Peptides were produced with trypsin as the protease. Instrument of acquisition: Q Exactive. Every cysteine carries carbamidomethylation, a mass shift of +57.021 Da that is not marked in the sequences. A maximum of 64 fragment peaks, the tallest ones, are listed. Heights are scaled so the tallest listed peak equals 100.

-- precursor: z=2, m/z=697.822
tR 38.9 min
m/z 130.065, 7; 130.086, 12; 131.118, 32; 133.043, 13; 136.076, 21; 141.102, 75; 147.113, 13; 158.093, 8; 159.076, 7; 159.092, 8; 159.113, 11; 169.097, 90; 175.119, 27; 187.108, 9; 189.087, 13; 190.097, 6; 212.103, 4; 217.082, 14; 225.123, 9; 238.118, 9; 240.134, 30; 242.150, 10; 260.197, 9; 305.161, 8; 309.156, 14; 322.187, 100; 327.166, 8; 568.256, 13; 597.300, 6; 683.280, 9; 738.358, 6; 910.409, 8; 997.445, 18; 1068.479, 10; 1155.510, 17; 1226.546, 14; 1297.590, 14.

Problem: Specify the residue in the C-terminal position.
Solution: It is arginine (R).

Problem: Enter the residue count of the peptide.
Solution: A total of 13 residues.

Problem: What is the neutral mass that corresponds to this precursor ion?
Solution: It is 1393.629 Da, since (m/z − 1.00728) × 2 gives that value.

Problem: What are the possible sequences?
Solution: {"PAASASNLDMDFR": "confident"}

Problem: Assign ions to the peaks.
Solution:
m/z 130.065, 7 ?; 130.086, 12 ?; 131.118, 32 ?; 133.043, 13 ?; 136.076, 21 ?; 141.102, 75 a2; 147.113, 13 ?; 158.093, 8 y1-NH3; 159.076, 7 int(AS); 159.092, 8 ?; 159.113, 11 ?; 169.097, 90 b2; 175.119, 27 y1; 187.108, 9 ?; 189.087, 13 ?; 190.097, 6 ?; 212.103, 4 ?; 217.082, 14 ?; 225.123, 9 ?; 238.118, 9 ?; 240.134, 30 b3; 242.150, 10 ?; 260.197, 9 ?; 305.161, 8 y2-NH3; 309.156, 14 b4-H2O; 322.187, 100 y2; 327.166, 8 b4; 568.256, 13 y4; 597.300, 6 ?; 683.280, 9 y5; 738.358, 6 ?; 910.409, 8 y7; 997.445, 18 y8; 1068.479, 10 y9; 1155.510, 17 y10; 1226.546, 14 y11; 1297.590, 14 y12.

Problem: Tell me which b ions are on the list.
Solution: b2, b3 and b4.

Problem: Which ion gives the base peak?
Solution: That's y2 at m/z 322.187, in other words the last 2 residues (FR), charge 1+.